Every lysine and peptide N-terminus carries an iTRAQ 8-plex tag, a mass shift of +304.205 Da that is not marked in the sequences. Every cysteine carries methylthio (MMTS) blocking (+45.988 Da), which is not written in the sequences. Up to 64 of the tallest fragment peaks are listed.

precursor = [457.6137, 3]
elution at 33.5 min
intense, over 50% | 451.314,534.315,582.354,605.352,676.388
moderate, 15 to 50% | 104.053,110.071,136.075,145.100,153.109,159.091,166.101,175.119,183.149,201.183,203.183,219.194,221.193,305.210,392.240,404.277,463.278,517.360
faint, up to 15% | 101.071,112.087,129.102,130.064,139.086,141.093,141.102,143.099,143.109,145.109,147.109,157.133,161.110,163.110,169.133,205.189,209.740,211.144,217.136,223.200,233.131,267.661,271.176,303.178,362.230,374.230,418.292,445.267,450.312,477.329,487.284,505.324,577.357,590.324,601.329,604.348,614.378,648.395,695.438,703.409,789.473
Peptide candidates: {"SAAAALMK": "near certain, 99%"}
Molecular formula: C46[13C]14H107N15[15N]2O16S
Theoretical neutral mass: 1369.8213 Da
Mass error: -1.5 ppm
Intensity explained: 44%
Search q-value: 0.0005
Neutral mass: 1369.819 Da
Annotated peaks: y1 = 451.31, y2 = 582.35, y3 = 695.44, b1 = 392.24, b2 = 463.28, b3 = 534.32, b4 = 605.35, b5 = 676.39, b6 = 789.47, b2-H2O = 445.27, a4 = 577.36, a5 = 648.40, immonium M = 104.05, cleaved tag = 305.21

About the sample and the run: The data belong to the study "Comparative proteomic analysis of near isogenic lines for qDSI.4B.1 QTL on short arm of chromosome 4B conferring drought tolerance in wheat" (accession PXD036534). The sample material stems from Triticum aestivum. Conditions of this sample: strain: near-isogenic line pair qDSI.4B.1-8; material: flag leaf; time: 7 days after anthesis; fraction: 8. Enzyme: trypsin. Measured on Q Exactive HF.